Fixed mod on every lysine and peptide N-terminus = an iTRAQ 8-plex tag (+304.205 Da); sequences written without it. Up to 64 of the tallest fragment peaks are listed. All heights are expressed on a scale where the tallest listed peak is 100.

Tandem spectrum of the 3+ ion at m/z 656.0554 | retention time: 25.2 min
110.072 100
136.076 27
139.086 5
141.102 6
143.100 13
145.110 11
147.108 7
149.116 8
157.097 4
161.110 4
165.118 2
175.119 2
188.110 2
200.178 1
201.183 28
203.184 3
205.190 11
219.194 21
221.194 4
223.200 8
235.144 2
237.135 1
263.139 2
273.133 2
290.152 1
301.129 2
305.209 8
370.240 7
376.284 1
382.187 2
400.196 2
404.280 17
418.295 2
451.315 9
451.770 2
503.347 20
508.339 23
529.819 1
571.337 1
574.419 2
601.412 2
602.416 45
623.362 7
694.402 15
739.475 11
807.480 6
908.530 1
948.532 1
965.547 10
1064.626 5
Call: VVVHYVGTLADGK (confidence 99%)
Molecular formula: C76[13C]14H148N22[15N]2O24; Theoretical neutral mass: 1965.1509 Da; Precursor error: -3.3 ppm; Share of listed intensity explained: 70%; Backbone bonds with an ion: 12 of 12; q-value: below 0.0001; Organism: Acanthochromis polyacanthus; Measured neutral mass: 1965.144 Da
Explained peaks:
110.072: immonium H
602.416: b3
136.076: immonium Y
508.339: y2
503.347: b2
404.280: b1
694.402: y4
739.475: b4
965.547: y7
451.315: y1
305.209: tag ion
370.240: b4^2
623.362: y3
807.480: y5
1064.626: y8
157.097: int VG
301.129: int HY
263.139: int YV
574.419: a3
235.144: int YV-CO
400.196: int VHY
273.133: int HY-CO
451.770: b5^2
908.530: y6
948.532: y7-NH3
376.284: a1
237.135: int VH
529.819: b7^2
571.337: b8-H2O^2

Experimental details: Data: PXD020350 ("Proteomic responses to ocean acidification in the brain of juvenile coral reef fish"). In terms of species, the sample is from Acanthochromis polyacanthus. Recorded for this sample: material: whole brain; time: juvenile, 5 weeks old; extract: protein, tryptic peptides, SCX fractionated; mixed channels: control and elevated CO2 (short-term, long-term, inter-generational) for sensitive and tolerant parental phenotypes. The protein sample was treated with trypsin for digestion. Acquisition instrument: Q Exactive HF.